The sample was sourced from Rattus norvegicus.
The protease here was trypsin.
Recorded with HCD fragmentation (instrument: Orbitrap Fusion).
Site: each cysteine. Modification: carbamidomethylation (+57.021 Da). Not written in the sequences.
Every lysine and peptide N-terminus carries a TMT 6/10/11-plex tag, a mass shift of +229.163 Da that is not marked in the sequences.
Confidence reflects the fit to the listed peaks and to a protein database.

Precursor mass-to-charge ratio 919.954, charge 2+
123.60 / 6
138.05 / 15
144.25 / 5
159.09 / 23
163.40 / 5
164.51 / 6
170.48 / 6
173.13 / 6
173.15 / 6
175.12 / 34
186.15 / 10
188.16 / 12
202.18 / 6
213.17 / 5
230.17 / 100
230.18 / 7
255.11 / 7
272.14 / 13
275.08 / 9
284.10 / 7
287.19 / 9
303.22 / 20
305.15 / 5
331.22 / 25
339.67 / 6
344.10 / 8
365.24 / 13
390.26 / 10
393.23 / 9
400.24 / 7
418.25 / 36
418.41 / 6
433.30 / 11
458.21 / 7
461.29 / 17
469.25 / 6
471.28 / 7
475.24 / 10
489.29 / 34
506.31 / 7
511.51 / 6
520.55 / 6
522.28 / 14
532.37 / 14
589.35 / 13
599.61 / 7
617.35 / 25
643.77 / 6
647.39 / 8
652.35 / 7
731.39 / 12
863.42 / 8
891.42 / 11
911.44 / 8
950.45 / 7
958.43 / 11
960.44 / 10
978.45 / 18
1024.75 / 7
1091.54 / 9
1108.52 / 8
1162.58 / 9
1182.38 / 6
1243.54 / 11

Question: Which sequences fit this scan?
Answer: {"TSAQNCSLATTWNR": 0.99}

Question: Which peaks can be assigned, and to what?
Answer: y1+ (175.12) | y3+ (475.24) | y9+ (1108.52) | b1+ (331.22) | b2+ (418.25) | b3+ (489.29) | b4+ (617.35) | b5+ (731.39) | b6+ (891.42) | b7+ (978.45) | b8+ (1091.54) | b9+ (1162.58) | y2-NH3+ (272.14) | y3-NH3+ (458.21) | b2-H2O+ (400.24) | b3-H2O+ (471.28) | b7-H2O+ (960.44) | a1+ (303.22) | a2+ (390.26) | a3+ (461.29) | a4+ (589.35) | a6+ (863.42) | a7+ (950.45) | parent-NH3++ (911.44) | internal-NC (275.08) | immonium W (159.09) | cleaved tag (230.17)

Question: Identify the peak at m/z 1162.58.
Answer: Ion: b9+. m/z: 1162.58. Corresponds to the first 9 residues (TSAQNCSLA), charge 1+.

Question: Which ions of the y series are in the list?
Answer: y1, y3 and y9.